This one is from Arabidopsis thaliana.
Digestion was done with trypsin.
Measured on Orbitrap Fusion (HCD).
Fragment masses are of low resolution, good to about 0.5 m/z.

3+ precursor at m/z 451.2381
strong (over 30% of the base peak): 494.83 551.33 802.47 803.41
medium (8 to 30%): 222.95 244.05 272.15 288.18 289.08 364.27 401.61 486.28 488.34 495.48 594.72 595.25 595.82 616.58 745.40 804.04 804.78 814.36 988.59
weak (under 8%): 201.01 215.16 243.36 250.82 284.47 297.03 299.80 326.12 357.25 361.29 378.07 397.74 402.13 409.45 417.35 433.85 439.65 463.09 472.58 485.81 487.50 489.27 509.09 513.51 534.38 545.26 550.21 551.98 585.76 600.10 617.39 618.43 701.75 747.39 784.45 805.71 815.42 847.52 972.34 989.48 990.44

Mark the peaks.
y2 288.18
b3 364.27
y7^2 401.61
y3 417.35
y4 488.34
y4 isotope 489.27
y8^2 494.83
b4 550.21
y9^2 551.33
y10^2 595.25
y5 616.58
y5 isotope 617.39
y6 745.40
y7 802.47
y7 isotope 803.41
y8 988.59
y8 isotope 989.48

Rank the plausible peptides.
YSLWGEKAEIR (99%)

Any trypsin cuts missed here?
1, after K7.

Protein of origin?
Chlorophyllase-1 (CLH1, O22527), residues 287 to 297; number of other genes with the same peptide: 2.

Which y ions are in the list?
y2, y3, y4, y5, y6, y7, y8, y9 and y10.